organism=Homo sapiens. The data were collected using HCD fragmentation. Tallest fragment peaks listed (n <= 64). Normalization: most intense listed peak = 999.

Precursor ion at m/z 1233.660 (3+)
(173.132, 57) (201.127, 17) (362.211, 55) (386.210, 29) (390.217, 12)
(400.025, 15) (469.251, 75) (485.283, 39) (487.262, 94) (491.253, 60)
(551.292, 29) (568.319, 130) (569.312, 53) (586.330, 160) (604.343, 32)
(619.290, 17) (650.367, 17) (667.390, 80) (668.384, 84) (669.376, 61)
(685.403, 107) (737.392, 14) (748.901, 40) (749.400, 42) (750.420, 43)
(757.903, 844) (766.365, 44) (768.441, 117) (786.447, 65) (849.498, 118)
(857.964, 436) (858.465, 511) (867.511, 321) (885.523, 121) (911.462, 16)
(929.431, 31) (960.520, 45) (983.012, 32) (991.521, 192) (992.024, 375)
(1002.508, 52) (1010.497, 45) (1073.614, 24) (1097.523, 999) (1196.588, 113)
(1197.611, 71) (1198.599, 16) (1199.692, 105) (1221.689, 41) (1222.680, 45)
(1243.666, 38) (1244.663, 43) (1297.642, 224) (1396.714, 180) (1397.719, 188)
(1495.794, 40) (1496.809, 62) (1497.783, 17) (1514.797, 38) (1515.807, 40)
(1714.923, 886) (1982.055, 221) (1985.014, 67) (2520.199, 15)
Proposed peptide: [+42.0106]-VLTKMKEIAEAYLGKTVTNAVVTVPAYFNDSQR, 60%; something unlisted, 40%
Assigned peaks:
(173.132, 57)[?] (201.127, 17)[?] (362.211, 55)[?] (386.210, 29)[VTNA internal] (390.217, 12)[y3]
(400.025, 15)[?] (469.251, 75)[?] (485.283, 39)[?] (487.262, 94)[?] (491.253, 60)[?]
(551.292, 29)[?] (568.319, 130)[?] (569.312, 53)[?] (586.330, 160)[?] (604.343, 32)[?]
(619.290, 17)[y5] (650.367, 17)[?] (667.390, 80)[?] (668.384, 84)[?] (669.376, 61)[?]
(685.403, 107)[?] (737.392, 14)[?] (748.901, 40)[?] (749.400, 42)[?] (750.420, 43)[?]
(757.903, 844)[?] (766.365, 44)[y6] (768.441, 117)[?] (786.447, 65)[b14-H2O²⁺] (849.498, 118)[?]
(857.964, 436)[?] (858.465, 511)[?] (867.511, 321)[?] (885.523, 121)[?] (911.462, 16)[?]
(929.431, 31)[y7] (960.520, 45)[?] (983.012, 32)[y18-NH3²⁺] (991.521, 192)[y18²⁺] (992.024, 375)[y18²⁺+i]
(1002.508, 52)[?] (1010.497, 45)[?] (1073.614, 24)[?] (1097.523, 999)[y9] (1196.588, 113)[y10]
(1197.611, 71)[?] (1198.599, 16)[?] (1199.692, 105)[?] (1221.689, 41)[?] (1222.680, 45)[?]
(1243.666, 38)[?] (1244.663, 43)[?] (1297.642, 224)[y11] (1396.714, 180)[y12] (1397.719, 188)[y12+i]
(1495.794, 40)[y13] (1496.809, 62)[y13+i] (1497.783, 17)[?] (1514.797, 38)[?] (1515.807, 40)[?]
(1714.923, 886)[?] (1982.055, 221)[?] (1985.014, 67)[?] (2520.199, 15)[?]